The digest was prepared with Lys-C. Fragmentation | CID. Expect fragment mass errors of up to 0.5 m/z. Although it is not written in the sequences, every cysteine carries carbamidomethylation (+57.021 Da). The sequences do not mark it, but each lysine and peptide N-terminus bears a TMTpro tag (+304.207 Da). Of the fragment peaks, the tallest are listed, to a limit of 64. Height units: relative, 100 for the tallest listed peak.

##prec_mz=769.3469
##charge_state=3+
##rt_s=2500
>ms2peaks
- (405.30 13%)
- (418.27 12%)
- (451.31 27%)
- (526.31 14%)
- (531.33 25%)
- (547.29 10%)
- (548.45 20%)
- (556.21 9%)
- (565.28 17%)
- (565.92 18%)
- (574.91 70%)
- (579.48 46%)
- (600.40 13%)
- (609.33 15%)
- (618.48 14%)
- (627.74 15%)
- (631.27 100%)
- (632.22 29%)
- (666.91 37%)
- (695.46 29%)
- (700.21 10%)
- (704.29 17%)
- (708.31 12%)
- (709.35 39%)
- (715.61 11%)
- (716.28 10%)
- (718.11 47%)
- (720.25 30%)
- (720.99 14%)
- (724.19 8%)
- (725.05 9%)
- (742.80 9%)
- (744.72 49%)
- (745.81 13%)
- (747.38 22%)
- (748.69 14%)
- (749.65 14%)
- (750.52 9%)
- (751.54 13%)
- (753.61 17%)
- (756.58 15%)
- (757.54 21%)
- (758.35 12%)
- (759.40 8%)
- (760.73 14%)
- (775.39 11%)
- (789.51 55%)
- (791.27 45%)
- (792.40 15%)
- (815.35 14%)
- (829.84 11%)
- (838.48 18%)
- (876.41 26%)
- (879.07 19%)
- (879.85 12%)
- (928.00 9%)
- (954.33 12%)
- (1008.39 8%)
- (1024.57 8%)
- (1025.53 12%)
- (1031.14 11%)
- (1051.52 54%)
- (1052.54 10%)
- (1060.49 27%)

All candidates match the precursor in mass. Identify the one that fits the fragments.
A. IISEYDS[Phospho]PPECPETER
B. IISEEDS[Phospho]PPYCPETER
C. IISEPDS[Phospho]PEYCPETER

Choice B (IISEEDS[Phospho]PPYCPETER). Ion types: b and y; matched: 8 for A, 13 for B and 8 for C.

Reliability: very high, 99%
Fragment ions:
y5	631.27
y9^2	574.91
b11-98^2	789.51
y8	1051.52
b8-98^2	579.48
y6	791.27
b10-98^2	709.35
y11-98^2	666.91
y5 isotope	632.22
b7-98	1060.49
b5	876.41
b2	531.33
b4	747.38
b11^2	838.48
b9-98^2	627.74
y6 isotope	792.40
y8^2	526.31
y3	405.30
b3-18	600.40
y7	954.33
b1	418.27
y8 isotope	1052.54